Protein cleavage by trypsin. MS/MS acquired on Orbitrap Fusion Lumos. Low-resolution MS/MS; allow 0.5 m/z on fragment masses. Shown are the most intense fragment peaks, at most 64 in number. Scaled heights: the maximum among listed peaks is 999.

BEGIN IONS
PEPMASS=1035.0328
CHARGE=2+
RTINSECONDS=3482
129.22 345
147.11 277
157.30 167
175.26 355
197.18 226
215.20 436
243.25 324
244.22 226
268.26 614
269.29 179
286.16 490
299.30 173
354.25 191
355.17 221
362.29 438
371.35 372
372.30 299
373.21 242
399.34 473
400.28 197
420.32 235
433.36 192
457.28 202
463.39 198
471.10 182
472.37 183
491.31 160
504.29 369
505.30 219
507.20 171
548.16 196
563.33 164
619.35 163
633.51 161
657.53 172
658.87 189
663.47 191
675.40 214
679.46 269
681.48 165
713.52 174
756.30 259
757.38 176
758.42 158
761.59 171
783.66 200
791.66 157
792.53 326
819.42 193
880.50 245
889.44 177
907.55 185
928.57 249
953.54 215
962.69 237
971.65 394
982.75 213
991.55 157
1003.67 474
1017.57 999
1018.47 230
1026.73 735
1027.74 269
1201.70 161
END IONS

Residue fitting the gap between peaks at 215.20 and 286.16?
The step is 70.96; alanine (A) has residue mass 71.04 and matches it.

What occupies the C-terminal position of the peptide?
Lysine (K).

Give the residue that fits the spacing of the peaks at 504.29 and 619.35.
The distance between the peaks is 115.06, which fits the residue mass of aspartate (D), 115.03.

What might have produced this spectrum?
ITALLDELSSNRHDAASQK
Estimated confidence: 0.99
Not ruled out: none found

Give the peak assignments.
129.22 → y1-18
147.11 → y1
197.18 → b2-18
215.20 → b2
268.26 → b3-18
286.16 → b3
362.29 → y3
371.35 → a4
399.34 → b4
433.36 → y4
504.29 → y5
619.35 → y6
657.53 → y12^2 or b12^2
756.30 → y7 or b7